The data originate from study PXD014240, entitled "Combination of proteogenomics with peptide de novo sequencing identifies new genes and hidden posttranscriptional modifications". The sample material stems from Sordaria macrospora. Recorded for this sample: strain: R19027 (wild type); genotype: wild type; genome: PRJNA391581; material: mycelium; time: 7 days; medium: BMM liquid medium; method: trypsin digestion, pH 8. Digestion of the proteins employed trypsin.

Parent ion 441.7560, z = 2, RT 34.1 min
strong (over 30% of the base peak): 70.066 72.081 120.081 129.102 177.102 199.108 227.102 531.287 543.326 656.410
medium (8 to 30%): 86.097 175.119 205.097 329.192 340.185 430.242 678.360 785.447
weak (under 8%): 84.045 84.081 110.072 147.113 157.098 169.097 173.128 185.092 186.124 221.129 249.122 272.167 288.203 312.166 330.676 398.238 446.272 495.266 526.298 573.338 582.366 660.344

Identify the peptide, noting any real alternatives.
{"PELPASLR": 0.99}

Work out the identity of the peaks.
543.33 y5; 227.10 b2; 70.07 immonium P; 199.11 a2; 656.41 y6; 86.10 immonium L/I; 340.19 b3; 175.12 y1; 785.45 y7; 272.17 y5++; 526.30 y5-NH3; 446.27 y4; 169.10 int PA; 288.20 y2; 84.05 immonium E-H2O
Probable second peptide in the scan: GFFTTPGR/2 at m/z 441.73, with 205.10 b2; 329.19 y3; 430.24 y4; 531.29 y5; 678.36 y6